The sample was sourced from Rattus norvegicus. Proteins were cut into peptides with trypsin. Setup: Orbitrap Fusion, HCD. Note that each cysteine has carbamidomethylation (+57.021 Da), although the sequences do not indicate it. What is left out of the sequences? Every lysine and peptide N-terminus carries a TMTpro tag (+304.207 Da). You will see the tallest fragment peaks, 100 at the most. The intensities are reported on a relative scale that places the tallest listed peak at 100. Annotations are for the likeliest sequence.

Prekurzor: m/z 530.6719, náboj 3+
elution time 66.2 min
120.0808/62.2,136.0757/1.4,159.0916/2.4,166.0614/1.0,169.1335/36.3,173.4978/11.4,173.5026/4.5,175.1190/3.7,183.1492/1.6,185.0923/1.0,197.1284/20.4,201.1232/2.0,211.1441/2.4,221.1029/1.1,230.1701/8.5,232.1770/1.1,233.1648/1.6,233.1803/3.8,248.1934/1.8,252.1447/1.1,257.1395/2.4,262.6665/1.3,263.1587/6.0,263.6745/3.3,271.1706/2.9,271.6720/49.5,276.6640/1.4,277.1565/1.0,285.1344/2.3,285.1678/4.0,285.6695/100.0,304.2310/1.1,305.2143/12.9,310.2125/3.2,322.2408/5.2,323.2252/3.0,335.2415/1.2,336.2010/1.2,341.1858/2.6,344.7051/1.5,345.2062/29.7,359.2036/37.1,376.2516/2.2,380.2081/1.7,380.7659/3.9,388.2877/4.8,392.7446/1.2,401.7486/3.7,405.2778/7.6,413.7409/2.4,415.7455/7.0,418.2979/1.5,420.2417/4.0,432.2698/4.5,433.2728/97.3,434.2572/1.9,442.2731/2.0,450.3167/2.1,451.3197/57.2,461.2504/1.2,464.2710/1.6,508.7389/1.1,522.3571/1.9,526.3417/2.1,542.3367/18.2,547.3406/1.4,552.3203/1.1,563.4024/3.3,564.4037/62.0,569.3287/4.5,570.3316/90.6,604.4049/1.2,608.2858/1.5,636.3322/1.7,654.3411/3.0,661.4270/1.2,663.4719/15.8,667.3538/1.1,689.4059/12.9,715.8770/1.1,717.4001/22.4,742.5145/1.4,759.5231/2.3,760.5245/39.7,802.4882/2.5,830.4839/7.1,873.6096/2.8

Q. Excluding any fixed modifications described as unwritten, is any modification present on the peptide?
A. No, nothing to report.

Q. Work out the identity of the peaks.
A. 564.40 (y2), 451.32 (y1), 760.52 (y4), 663.47 (y3), 305.21 (whole tag), 420.24 (b1), 380.77 (y4^2), 310.21 (internal LPV), 873.61 (y5), 742.51 (y4-H2O)

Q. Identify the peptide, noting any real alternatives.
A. DSIPLPVIK [strong, 90%]

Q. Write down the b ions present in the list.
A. b1.

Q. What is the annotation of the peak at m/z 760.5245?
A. The ion y4 gives the peak at m/z 760.5245; it corresponds to the last 4 residues (PVIK), charge 1+.